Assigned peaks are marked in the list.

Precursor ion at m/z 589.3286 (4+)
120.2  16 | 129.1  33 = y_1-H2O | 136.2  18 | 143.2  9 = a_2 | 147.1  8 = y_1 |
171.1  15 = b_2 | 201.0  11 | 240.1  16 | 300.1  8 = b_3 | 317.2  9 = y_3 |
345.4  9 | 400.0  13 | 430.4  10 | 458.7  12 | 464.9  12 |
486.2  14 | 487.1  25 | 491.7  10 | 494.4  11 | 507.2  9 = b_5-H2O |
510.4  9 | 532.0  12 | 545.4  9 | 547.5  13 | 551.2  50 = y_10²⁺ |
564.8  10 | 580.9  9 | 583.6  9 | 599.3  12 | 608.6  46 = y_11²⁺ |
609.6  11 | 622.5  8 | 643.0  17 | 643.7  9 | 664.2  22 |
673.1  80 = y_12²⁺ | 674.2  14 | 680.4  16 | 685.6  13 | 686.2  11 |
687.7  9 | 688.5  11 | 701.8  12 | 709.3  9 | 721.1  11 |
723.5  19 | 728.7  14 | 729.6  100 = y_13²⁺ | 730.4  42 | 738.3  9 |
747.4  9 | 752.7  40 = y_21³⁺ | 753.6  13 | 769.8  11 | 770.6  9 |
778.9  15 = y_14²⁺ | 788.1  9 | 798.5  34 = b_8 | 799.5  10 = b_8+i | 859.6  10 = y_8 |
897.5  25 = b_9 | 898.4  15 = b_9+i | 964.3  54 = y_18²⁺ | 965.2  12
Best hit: VAEKPSDAVIEDIKASLRDVAK (confidence 99%)
Molecular formula: C102H176N28O35; Calculated monoisotopic mass: 2353.2853 Da; Precursor mass error: +0.0 ppm; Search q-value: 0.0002; Protein match: ATP synthase subunit delta (atpH, A9W2R4); Residues: 123-144; Taxon: Methylorubrum extorquens; Observed mass: 2353.285 Da; Order not fixed by the main ion series: P5-A8, I13-K14, A15-D19, V20-A21

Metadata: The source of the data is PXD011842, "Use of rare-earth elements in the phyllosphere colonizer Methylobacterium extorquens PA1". Taxonomy: Methylorubrum extorquens PA1. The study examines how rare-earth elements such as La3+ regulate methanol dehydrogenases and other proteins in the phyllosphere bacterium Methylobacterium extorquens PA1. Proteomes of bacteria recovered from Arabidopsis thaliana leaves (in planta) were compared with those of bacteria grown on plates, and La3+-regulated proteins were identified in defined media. Sample conditions: strain: PA1; material: bacterial cells. Digestion enzyme: trypsin. Which instrument and fragmentation? Orbitrap Fusion and HCD. Fragment tolerance: 0.5 m/z.